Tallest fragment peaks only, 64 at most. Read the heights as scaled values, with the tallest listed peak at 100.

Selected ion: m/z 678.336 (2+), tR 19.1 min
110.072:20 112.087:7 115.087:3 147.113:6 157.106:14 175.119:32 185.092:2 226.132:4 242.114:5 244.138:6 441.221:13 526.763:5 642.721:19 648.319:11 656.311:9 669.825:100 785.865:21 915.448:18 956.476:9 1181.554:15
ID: RNESVTVEHER
Chance of being right: 90%
Formula: C54H90N20O21 | Source protein: Lysophosphatidylserine lipase ABHD12 (ABHD12, Q5ZIN0) | Organism: Gallus gallus | Observed mass: 1354.657 Da
Peak annotations: 110.072 is imm. H, 112.087 is imm. R-NH3, 175.119 is y1, 441.221 is y3, 526.763 is b9^2, 669.825 is precursor-NH3^2, 915.448 is b8, 956.476 is y8, 1181.554 is b10

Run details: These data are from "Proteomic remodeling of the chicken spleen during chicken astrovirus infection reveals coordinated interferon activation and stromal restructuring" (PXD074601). The sample was prepared from Gallus gallus. Conditions of this sample: strain: specific-pathogen-free White Leghorn; material: spleen; time: 4 days post-infection. Cleaved with trypsin. Tandem mass spectra were obtained on Q Exactive.